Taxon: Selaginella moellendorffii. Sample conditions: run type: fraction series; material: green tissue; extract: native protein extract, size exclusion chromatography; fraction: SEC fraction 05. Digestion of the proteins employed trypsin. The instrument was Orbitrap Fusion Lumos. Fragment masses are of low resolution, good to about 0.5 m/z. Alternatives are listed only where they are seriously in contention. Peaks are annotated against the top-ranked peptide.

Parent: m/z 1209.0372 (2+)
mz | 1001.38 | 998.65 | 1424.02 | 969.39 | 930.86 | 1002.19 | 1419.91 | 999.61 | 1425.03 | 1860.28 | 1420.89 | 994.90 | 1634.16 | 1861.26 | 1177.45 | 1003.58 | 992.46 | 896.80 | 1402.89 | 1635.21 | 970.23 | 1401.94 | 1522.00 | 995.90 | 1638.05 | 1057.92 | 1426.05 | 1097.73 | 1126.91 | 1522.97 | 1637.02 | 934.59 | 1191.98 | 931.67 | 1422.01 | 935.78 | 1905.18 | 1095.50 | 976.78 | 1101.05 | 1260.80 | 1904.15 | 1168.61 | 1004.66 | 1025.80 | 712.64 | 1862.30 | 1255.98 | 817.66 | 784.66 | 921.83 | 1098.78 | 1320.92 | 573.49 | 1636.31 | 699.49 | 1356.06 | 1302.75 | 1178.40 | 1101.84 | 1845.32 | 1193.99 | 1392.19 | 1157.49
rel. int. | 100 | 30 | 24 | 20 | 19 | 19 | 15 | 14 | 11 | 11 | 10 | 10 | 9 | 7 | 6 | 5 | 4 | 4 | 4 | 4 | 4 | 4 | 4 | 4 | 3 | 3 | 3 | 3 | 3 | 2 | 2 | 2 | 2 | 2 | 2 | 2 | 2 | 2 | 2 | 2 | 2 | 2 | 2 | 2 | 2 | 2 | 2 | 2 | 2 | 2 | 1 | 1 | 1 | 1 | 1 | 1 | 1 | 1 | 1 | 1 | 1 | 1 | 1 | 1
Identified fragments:
* 896.80 = b9
* 998.65 = y8
* 999.61 = y8 M+1
* 1001.38 = y17 2+
* 1057.92 = y18 2+
* 1097.73 = y9
* 1098.78 = y9 M+1
* 1401.94 = b13-H2O
* 1402.89 = b13-NH3
* 1419.91 = b13
* 1420.89 = b13 M+1
* 1522.00 = y12
* 1522.97 = y12 M+1
* 1637.02 = y13
* 1638.05 = y13 M+1
Assignment: SESLPPGIDNM(ox)YVPSDETFM(ox)R, probability 99%
Calculated monoisotopic mass: 2416.0563 Da
Backbone bonds with an ion: 6 of 20
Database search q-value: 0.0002
Order not fixed by the main ion series: S1-S3, P5-I8, N10-Y12, P14-R21